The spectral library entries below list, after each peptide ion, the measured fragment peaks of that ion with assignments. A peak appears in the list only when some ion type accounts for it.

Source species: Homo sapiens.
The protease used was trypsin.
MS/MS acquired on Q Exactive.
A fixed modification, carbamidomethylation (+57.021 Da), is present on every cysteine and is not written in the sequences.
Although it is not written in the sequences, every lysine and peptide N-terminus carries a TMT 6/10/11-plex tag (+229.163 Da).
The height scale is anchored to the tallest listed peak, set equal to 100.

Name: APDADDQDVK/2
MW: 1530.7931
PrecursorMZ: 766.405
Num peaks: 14
230.170 100 tag ion
273.212 30 a1
301.206 29 b1
376.275 22 y1
475.343 27 y2
513.286 14 b3
514.177 5 int PDADD
699.347 7 b5
718.428 9 y4
814.375 8 b6
833.453 6 y5
1019.517 5 y7
1057.460 10 b8
1231.601 9 y9
Posterior probability: 99%

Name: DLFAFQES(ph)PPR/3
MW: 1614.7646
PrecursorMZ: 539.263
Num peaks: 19
112.086 3 imm R-NH3
120.081 100 imm F
175.119 18 y1
230.169 10 tag ion
255.144 4 y2-NH3
272.171 9 y2
345.196 38 b1
352.197 3 y3-NH3
369.223 20 y3
430.285 14 a2
438.244 8 y4-H3PO4
458.280 39 b2
567.287 20 y5-H3PO4
577.353 15 a3
605.348 39 b3
648.390 4 a4
676.385 21 b4
695.346 5 y6-H3PO4
842.415 3 y7-H3PO4
Posterior probability: 99%